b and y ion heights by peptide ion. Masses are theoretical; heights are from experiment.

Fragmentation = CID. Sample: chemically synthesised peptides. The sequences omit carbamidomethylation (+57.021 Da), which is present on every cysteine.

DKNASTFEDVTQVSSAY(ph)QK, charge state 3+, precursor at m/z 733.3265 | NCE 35
{244.13, 3} b2
{258.62, 2} b5²⁺
{275.17, 4} y2
{309.15, 1} b6²⁺
{358.17, 1} b3
{429.21, 3} b4
{431.69, 4} y7²⁺
{495.72, 9} y8²⁺
{504.72, 7} b9²⁺
{516.24, 6} b5
{518.20, 54} y3
{546.24, 18} y9²⁺
{554.25, 9} b10²⁺
{589.24, 25} y4
{595.78, 15} y10²⁺
{604.78, 11} b11²⁺
{617.29, 8} b6
{653.29, 6} y11²⁺
{668.80, 22} b12²⁺
{676.27, 52} y5
{717.81, 10} y12²⁺
{718.34, 75} b13²⁺
{761.85, 27} b14²⁺
{763.30, 100} y6
{764.36, 27} b7
{791.35, 10} y13²⁺
{805.37, 11} b15²⁺
{840.89, 32} b16²⁺
{841.87, 8} y14²⁺
{862.37, 28} y7
{885.39, 13} y15²⁺
{893.40, 10} b8
{920.90, 6} y16²⁺
{962.40, 11} b17²⁺
{977.93, 19} y17²⁺
{990.43, 20} y8
{1008.43, 11} b9
{1026.43, 11} b18²⁺
{1041.97, 2} y18²⁺
{1091.48, 13} y9
{1107.50, 13} b10
{1190.55, 2} y10
{1208.54, 8} b11
{1305.57, 2} y11
{1336.60, 4} b12

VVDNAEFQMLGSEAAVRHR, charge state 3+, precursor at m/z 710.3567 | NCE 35
{491.76, 20} y9²⁺
{499.25, 10} b5
{548.30, 10} y10²⁺
{613.82, 10} y11²⁺
{677.85, 40} y12²⁺
{751.39, 70} y13²⁺
{815.91, 100} y14²⁺
{851.43, 50} y15²⁺
{908.45, 90} y16²⁺
{909.45, 30} b17²⁺
{1015.50, 30} y18²⁺

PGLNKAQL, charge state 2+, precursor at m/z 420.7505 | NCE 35
{132.10, 12} y1
{155.08, 40} b2
{255.66, 2} b5²⁺
{260.16, 14} y2
{268.17, 26} b3
{291.17, 5} b6²⁺
{331.20, 17} y3
{343.71, 5} y6²⁺
{355.20, 100} b7²⁺
{382.21, 38} b4
{459.29, 17} y4
{510.30, 38} b5
{573.34, 69} y5
{581.34, 29} b6
{686.42, 62} y6
{709.40, 38} b7
{743.44, 95} y7

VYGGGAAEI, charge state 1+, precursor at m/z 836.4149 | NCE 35
{332.18, 2} y3
{434.20, 1} b5
{460.24, 12} y5
{505.24, 17} b6
{517.26, 5} y6
{574.28, 26} y7
{576.28, 34} b7
{705.32, 100} b8
{737.35, 4} y8

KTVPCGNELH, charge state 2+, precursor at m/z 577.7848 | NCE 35
{230.15, 2} b2
{269.16, 8} y2
{285.14, 7} y5²⁺
{293.65, 5} b5²⁺
{329.22, 11} b3
{398.20, 1} y3
{413.68, 12} y7²⁺
{443.71, 1} b8²⁺
{463.21, 5} y8²⁺
{512.25, 2} y4
{513.74, 1} y9²⁺
{569.27, 35} y5
{586.30, 1} b5
{643.32, 1} b6
{729.30, 4} y6
{757.37, 2} b7
{826.35, 100} y7
{886.41, 14} b8
{925.42, 13} y8
{999.49, 40} b9
{1026.47, 18} y9

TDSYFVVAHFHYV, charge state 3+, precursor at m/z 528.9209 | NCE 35
{217.08, 25} b2
{281.15, 5} y2
{304.11, 2} b3
{351.67, 2} y5²⁺
{387.19, 3} y6²⁺
{418.21, 1} y3
{436.72, 5} y7²⁺
{467.18, 1} b4
{486.26, 10} y8²⁺
{510.74, 21} b9²⁺
{559.79, 48} y9²⁺
{565.28, 3} y4
{614.25, 4} b5
{641.32, 25} y10²⁺
{652.81, 5} b11²⁺
{684.84, 100} y11²⁺
{702.34, 4} y5
{713.31, 1} b6
{734.34, 8} b12²⁺
{742.35, 18} y12²⁺
{773.37, 4} y6
{872.44, 3} y7

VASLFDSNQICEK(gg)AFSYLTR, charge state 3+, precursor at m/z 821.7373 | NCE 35
{258.14, 4} b3
{276.17, 5} y2
{371.23, 5} b4
{389.25, 7} y3
{429.23, 4} y7²⁺
{518.30, 7} b5
{550.30, 9} y8²⁺
{552.31, 17} y4
{614.82, 5} y9²⁺
{633.32, 7} b6
{639.35, 37} y5
{694.84, 65} y10²⁺
{720.36, 3} b7
{751.38, 14} y11²⁺
{786.41, 44} y6
{803.88, 5} b13²⁺
{834.40, 1} b8
{839.40, 5} b14²⁺
{857.45, 24} y7
{872.43, 8} y13²⁺
{912.93, 3} b15²⁺
{915.94, 17} y14²⁺
{956.45, 4} b16²⁺
{962.46, 6} b9
{1037.98, 10} b17²⁺
{1075.54, 12} b10
{1094.52, 4} b18²⁺
{1099.59, 4} y8
{1145.05, 1} b19²⁺
{1147.05, 100} y18²⁺
{1182.57, 8} y19²⁺
{1228.63, 2} y9
{1235.57, 3} b11
{1364.62, 4} b12
{1388.66, 3} y10

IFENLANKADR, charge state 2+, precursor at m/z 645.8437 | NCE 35
{261.16, 16} b2
{290.15, 8} y2
{337.68, 4} y6²⁺
{361.18, 22} y3
{390.20, 9} b3
{394.22, 4} y7²⁺
{451.25, 41} y8²⁺
{489.28, 16} y4
{501.27, 3} b9²⁺
{504.25, 15} b4
{515.77, 59} y9²⁺
{558.79, 7} b10²⁺
{589.30, 100} y10²⁺
{603.32, 46} y5
{617.33, 32} b5
{674.36, 97} y6
{688.37, 5} b6
{787.44, 32} y7
{802.41, 4} b7
{901.48, 50} y8
{930.50, 4} b8
{1001.54, 7} b9
{1030.53, 54} y9
{1116.57, 43} b10
{1177.60, 3} y10

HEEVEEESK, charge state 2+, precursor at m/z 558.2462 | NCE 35
{234.14, 47} y2
{267.11, 39} b2
{312.63, 6} b5²⁺
{360.67, 8} y6²⁺
{363.19, 16} y3
{377.16, 8} b6²⁺
{396.15, 16} b3
{425.20, 10} y7²⁺
{441.68, 6} b7²⁺
{485.19, 12} b8²⁺
{489.72, 12} y8²⁺
{492.23, 20} y4
{495.22, 29} b4
{621.27, 24} y5
{624.26, 35} b5
{720.34, 47} y6
{753.30, 29} b6
{849.38, 100} y7
{882.35, 88} b7
{969.38, 14} b8
{978.43, 61} y8

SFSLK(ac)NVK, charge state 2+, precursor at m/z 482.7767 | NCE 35
{147.11, 2} y1
{235.11, 29} b2
{246.18, 1} y2
{322.14, 6} b3
{360.22, 8} y3
{365.73, 14} y6²⁺
{435.22, 2} b4
{439.26, 3} y7²⁺
{530.33, 15} y4
{605.33, 4} b5
{643.41, 11} y5
{730.45, 100} y6
{818.44, 6} b7